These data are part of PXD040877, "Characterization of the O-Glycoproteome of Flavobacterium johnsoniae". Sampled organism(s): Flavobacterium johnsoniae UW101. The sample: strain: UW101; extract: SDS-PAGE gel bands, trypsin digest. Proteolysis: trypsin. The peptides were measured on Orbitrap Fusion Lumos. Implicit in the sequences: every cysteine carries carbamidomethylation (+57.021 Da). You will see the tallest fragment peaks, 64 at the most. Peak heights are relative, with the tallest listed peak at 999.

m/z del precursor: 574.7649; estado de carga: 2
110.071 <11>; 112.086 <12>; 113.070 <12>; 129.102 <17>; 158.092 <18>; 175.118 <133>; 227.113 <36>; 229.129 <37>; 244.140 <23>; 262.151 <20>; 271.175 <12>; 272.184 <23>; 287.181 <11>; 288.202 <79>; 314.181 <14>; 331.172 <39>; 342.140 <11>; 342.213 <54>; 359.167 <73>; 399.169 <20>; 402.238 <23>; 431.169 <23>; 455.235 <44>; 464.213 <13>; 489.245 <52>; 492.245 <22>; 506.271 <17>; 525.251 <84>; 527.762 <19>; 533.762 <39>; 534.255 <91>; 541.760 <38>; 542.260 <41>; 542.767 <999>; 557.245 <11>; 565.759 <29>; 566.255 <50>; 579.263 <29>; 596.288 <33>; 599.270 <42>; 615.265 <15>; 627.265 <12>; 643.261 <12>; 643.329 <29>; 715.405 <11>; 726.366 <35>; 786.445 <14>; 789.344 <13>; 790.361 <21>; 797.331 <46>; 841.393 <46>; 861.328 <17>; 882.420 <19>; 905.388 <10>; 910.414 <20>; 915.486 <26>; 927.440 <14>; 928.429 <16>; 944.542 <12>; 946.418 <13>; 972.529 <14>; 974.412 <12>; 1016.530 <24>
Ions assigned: 110.071 Imm-H | 112.086 Imm-R-NH3 | 158.092 y1-NH3 | 175.118 y1 | 227.113 b2-NH3 | 244.140 b2 | 271.175 y2-NH3 | 288.202 y2 | 331.172 a3 | 342.140 b3-NH3 | 359.167 b3 | 431.169 b6²⁺ | 489.245 y3-NH3 | 506.271 y3 | 542.767 p-CH4SO²⁺ | 565.759 p-H2O²⁺ | 566.255 p-NH3²⁺ | 579.263 b5-CH4SO | 615.265 a5 | 643.261 b5 | 643.329 y4 | 726.366 y5-CH4SO | 790.361 y5 | 797.331 b6-CH4SO | 841.393 y6-CH4SO | 861.328 b6 | 905.388 y6 | 910.414 b7-CH4SO | 946.418 a7 | 974.412 b7
Ranked matches:
  SRDM(+15.99)HW(+31.99)LR | 90%
Elemental formula: C47H73N17O15S; Monoisotopic mass: 1147.5193 Da; Mass error: -3.5 ppm; Share of listed intensity explained: 69%; Backbone bonds with an ion: 6 of 7; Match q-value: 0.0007; Taxon: Flavobacterium johnsoniae; Observed mass: 1147.515 Da; Stretches of unproven order: S1-R2